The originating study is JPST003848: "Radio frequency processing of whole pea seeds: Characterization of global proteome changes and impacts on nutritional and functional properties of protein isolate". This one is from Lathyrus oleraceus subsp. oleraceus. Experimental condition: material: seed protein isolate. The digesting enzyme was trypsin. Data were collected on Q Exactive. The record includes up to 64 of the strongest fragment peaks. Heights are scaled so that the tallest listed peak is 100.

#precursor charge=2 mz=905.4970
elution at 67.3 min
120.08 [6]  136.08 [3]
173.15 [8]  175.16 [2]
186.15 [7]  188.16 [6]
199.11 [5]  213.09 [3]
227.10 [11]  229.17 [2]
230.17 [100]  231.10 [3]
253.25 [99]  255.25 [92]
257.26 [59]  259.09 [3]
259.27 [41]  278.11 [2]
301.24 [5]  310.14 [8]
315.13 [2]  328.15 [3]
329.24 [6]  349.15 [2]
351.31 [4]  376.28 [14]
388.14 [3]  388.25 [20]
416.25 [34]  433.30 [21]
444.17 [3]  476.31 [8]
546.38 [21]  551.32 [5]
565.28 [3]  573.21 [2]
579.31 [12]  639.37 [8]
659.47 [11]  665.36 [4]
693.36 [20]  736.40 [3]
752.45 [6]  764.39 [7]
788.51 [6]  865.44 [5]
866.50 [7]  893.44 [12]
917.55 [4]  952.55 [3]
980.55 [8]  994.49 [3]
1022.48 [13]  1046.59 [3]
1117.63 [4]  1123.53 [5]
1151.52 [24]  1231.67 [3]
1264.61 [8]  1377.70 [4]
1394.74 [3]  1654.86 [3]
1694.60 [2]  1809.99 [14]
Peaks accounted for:
  376.28 y1 +K(+229.16)
  433.30 y2 +G
  546.38 y3 +L
  659.47 y4 +I
  788.51 y5 +E
  917.55 y6 +E
  1046.59 y7 +E
  1117.63 y8 +A
  1231.67 y9 +N
  1394.74 y10 +Y
  416.25 b1 +(+229.16)-W
  579.31 b2 +Y
  693.36 b3 +N
  764.39 b4 +A
  893.44 b5 +E
  1022.48 b6 +E
  1151.52 b7 +E
  1264.61 b8 +I
  1377.70 b9 +L
  388.25 a1
  551.32 a2
  665.36 a3
  736.40 a4
  865.44 a5
  994.49 a6
  1123.53 a7
  1809.99 precursor
  315.13 NAE internal
  349.15 YNA internal
  388.14 EEE internal
  444.17 NAEE internal
  136.08 imm Y
  230.17 whole tag
Top candidate: (+229.16)-WYNAEEEILGK(+229.16)
How sure: 0.99
Mass error: +4.4 ppm
Intensity explained: 48%
Backbone bonds with an ion: 10 of 10
Protein: Xylose isomerase (KIW84_040385, A0A9D4XA28)
Protein's organism: Pisum sativum